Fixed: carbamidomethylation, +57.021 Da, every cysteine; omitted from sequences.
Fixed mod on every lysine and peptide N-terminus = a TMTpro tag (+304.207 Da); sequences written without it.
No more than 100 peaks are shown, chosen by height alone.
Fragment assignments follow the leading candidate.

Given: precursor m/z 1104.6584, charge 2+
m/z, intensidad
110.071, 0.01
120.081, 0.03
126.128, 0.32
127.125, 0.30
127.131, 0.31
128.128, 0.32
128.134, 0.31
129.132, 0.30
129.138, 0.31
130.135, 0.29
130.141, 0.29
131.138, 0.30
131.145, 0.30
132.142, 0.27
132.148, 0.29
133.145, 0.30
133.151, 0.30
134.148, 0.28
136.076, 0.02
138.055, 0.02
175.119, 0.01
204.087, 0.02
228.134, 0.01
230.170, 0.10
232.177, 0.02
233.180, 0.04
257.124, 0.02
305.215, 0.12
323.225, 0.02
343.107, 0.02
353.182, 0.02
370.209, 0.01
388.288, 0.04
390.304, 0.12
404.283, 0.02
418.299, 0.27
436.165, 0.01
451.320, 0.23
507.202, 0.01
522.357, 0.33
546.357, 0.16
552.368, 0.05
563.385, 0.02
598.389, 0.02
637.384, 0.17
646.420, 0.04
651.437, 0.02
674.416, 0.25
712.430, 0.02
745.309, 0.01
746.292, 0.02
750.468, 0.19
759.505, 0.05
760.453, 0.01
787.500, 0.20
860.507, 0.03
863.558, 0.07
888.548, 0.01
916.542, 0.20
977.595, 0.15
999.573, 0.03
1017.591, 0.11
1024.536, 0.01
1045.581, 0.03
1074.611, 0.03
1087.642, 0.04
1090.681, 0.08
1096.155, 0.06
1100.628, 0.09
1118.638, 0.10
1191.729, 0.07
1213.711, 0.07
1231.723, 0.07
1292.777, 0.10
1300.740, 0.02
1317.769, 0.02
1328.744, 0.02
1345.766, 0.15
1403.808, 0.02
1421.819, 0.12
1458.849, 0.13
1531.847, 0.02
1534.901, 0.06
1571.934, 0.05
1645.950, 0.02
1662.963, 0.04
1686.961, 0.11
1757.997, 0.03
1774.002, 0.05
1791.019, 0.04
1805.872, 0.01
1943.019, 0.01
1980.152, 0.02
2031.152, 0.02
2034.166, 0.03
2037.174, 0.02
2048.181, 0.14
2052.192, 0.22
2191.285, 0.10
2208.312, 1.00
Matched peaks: y1 +K = 451.320, y2 +A = 522.357, y3 +D = 637.384, y4 +L = 750.468, y5 +I = 863.558, y6 +N = 977.595, y7 +L = 1090.681, y8 +T = 1191.729, y9 +T = 1292.777, y10 +E = 1421.819, y11 +I = 1534.901, y12 +Q = 1662.963, y13 +Q = 1791.019, b1 +I = 418.299, b2 +Q = 546.357, b3 +Q = 674.416, b4 +I = 787.500, b5 +E = 916.542, b6 +T = 1017.591, b7 +T = 1118.638, b8 +L = 1231.723, b9 +N = 1345.766, b10 +I = 1458.849, b11 +L = 1571.934, b12 +D = 1686.961, b13 +A = 1757.997, y10-H2O = 1403.808, y13-NH3 = 1774.002, b6-H2O = 999.573, b7-H2O = 1100.628, b8-H2O = 1213.711, b9-NH3 = 1328.744, a1 = 390.304, a3 = 646.420, a4 = 759.505, a5 = 888.548, a9 = 1317.769, precursor-NH3^2 = 1096.155, precursor = 2208.312, internal LN = 228.134, internal QQ = 257.124, internal QQI = 370.209, whole tag = 305.215, reporter ion = 126.128, reporter ion = 127.125, reporter ion = 127.131, reporter ion = 128.128, reporter ion = 128.134, reporter ion = 129.132, reporter ion = 129.138, reporter ion = 130.135, reporter ion = 130.141, reporter ion = 131.138, reporter ion = 131.145, reporter ion = 132.142, reporter ion = 132.148, reporter ion = 133.145, reporter ion = 133.151, reporter ion = 134.148
Top candidate: IQQIETTLNILDAK, probability 99%
Theoretical neutral mass: 2207.3022 Da; Error: +0.0 ppm; Precursor neutral mass: 2207.302 Da; Order not fixed by the main ion series: none

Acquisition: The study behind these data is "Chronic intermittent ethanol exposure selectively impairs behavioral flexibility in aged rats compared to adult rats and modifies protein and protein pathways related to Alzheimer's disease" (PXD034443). Organism(s): Rattus norvegicus. The sample: material: hippocampus; time: young adult (8 weeks old at start); tmt mix: ethanol gavage and water gavage rats; fraction: 8. The peptides come from proteins digested with trypsin. Run on Q Exactive HF.